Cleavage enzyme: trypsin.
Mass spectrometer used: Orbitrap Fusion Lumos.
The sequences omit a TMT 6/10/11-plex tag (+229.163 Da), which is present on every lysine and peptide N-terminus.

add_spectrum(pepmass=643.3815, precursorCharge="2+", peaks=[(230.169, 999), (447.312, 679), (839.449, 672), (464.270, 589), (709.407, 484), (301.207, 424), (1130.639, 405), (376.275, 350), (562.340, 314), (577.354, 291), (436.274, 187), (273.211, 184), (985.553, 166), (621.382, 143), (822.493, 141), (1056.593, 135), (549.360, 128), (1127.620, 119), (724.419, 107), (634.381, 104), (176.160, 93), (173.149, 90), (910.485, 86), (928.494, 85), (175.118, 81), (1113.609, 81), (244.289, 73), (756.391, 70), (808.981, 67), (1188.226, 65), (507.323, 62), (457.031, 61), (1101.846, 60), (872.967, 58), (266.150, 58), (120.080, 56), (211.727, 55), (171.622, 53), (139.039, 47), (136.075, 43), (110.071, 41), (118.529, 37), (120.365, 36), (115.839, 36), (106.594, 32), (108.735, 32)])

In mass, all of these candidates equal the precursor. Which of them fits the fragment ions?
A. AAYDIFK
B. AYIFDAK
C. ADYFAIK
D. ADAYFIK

Final answer: B, AYIFDAK.

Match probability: 0.99
Fragment matches:
120.080  imm F
136.075  imm Y
230.169  intact tag
273.211  a1
301.207  b1
376.275  y1
436.274  a2
447.312  y2
464.270  b2
549.360  a3
562.340  y3
577.354  b3
634.381  precursor-H2O++
709.407  y4
724.419  b4
822.493  y5
839.449  b5
910.485  b6
985.553  y6